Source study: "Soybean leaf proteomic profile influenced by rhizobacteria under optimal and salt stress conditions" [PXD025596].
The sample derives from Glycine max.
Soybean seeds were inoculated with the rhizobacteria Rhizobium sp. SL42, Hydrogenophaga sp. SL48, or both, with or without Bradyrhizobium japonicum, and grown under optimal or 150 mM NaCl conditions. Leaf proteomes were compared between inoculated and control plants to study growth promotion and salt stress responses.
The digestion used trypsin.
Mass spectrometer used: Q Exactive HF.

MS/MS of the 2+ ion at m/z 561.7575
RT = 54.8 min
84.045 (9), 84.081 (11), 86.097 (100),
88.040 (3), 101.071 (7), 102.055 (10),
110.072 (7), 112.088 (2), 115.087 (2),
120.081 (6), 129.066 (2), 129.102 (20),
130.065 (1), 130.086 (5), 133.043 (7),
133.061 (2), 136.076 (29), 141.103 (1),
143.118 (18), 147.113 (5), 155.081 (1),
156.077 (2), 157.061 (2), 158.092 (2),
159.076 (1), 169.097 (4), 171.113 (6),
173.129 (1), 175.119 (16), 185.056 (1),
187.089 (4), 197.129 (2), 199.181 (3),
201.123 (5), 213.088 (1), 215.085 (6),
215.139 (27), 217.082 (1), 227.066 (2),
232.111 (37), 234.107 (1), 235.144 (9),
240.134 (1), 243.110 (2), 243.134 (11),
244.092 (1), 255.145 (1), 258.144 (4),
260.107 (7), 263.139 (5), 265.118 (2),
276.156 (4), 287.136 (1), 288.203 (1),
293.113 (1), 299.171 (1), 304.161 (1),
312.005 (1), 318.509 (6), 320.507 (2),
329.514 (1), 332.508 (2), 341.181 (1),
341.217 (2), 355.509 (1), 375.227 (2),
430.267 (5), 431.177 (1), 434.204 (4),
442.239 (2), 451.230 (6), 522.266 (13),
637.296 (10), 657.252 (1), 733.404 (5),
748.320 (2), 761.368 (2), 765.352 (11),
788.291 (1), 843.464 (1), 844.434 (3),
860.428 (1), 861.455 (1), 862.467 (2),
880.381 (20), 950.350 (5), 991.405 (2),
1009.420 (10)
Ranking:
1. IEDQDAFER - high, 99%
PTMs: none
Calculated mass: 1121.4989 Da
Intensity explained: 50%
Bond coverage: 8 of 8
Annotation: imm E-H2O = 84.045; imm L/I = 86.097; imm D = 88.040; imm Q = 101.071; imm E = 102.055; imm R-NH3 = 112.088; imm F = 120.081; y1-NH3 = 158.092; y1 = 175.119; a2 = 215.139; b2 = 243.134; int DQ = 244.092; y2-NH3 = 287.136; y2 = 304.161; y3-NH3 = 434.204; y3 = 451.230; y4 = 522.266; y5 = 637.296; y6-NH3 = 748.320; y6 = 765.352; y7 = 880.381; y8-H2O = 991.405; y8 = 1009.420